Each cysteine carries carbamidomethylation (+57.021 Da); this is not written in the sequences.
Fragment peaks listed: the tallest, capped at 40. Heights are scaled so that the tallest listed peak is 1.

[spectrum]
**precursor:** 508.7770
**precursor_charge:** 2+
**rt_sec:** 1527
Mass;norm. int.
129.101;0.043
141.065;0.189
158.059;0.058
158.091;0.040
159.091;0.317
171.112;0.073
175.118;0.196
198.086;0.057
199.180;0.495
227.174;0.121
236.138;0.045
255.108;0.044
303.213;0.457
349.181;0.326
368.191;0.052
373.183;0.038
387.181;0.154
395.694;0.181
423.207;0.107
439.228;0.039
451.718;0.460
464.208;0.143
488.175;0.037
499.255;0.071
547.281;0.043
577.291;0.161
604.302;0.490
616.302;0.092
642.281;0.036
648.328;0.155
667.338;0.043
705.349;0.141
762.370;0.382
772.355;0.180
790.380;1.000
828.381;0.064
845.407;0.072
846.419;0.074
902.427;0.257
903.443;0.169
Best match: LLWGEDKR
Confidence in the match: 0.99
Not ruled out: nothing close
Modified residues: none
Chemical formula: C46H73N13O13
Monoisotopic mass: 1015.5451 Da
Backbone bonds with an ion: 5 of 7
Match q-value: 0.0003
Protein: NAD kinase (nadK, A5FJ93)
Protein positions: 286-293
Protein's organism: Flavobacterium johnsoniae
Neutral mass: 1015.539 Da
Order not shown by the fragments: E5-D6
Fragment annotation: y6 at 790.380, a2 at 199.180, y5 at 604.302, y2 at 303.213, immonium W at 159.091, y1 at 175.118, y6^2 at 395.694, y6-NH3^2 at 387.181, b2 at 227.174, y4 at 547.281, y1-NH3 at 158.091, internal WGED at 488.175

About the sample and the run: Origin (species): Flavobacterium johnsoniae UW101. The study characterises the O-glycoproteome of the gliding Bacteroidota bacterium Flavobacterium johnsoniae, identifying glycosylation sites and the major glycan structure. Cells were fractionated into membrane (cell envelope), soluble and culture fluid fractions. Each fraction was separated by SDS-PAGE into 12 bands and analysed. Conditions of this sample: strain: UW101; material: soluble fraction; extract: SDS-PAGE gel bands, trypsin digest. Digest: trypsin. MS used: Orbitrap Fusion Lumos.